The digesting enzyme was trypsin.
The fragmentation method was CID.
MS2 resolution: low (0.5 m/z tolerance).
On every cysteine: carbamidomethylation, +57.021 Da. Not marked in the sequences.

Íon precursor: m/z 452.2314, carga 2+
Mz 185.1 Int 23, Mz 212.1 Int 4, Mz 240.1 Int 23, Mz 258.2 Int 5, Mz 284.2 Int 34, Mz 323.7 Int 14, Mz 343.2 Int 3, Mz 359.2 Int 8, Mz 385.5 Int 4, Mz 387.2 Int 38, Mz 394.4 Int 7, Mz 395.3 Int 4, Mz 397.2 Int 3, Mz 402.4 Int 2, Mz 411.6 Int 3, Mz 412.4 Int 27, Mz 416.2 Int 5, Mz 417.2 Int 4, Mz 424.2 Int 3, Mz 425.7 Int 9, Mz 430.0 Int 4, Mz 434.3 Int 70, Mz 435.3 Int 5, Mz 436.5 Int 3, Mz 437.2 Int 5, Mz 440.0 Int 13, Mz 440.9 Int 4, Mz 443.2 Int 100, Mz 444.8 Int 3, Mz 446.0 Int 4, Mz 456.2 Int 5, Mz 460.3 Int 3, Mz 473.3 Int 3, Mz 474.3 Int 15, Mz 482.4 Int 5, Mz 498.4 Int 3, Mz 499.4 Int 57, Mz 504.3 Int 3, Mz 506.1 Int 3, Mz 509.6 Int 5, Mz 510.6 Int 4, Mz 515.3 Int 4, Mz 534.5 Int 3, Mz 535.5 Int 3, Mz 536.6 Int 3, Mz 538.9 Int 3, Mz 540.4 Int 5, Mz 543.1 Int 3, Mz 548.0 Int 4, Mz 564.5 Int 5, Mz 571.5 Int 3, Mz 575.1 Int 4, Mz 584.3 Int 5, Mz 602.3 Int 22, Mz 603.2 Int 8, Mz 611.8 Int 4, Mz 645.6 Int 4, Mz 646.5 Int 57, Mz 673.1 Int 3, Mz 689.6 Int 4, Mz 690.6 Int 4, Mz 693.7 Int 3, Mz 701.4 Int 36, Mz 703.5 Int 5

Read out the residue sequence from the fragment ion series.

The precursor m/z of 452.2314 at charge 2+ translates to a neutral mass of 902.448 Da.

y ions in order from the C-terminus, measured from water plus a proton (19.018):
y? 185.1: +166.1 = a gap that this step does not resolve
y? 284.2: +99.1 = V
y? 412.4: +128.2 = K/Q
y? 499.4: +87.0 = S
y? 646.5: +147.1 = F
Beyond the last y ion, up to the whole peptide (MH+): 257.0 = a gap that could be A + W, or C(+57.02) + P, or E + K/Q, or R + T

That gives (257.0 Da)FS(K/Q)V(166.1 Da); these steps do not settle the rest.

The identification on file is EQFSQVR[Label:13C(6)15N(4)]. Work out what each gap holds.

Gap 257.0 -> EQ (257.101)
Gap 166.1 -> R[Label:13C(6)15N(4)] (166.109)
Total: 902.449 Da calculated, 902.448 Da from the precursor.

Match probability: 99%
Peak identities: y1 = 185.1 | b2-H2O = 240.1 | b2 = 258.2 | y2 = 284.2 | y5++ = 323.7 | b3-H2O = 387.2 | y3 = 412.4 | parent-H2O++ = 443.2 | b4-H2O = 474.3 | y4 = 499.4 | b5-H2O = 602.3 | b5-H2O 13C = 603.2 | y5 = 646.5 | b6-H2O = 701.4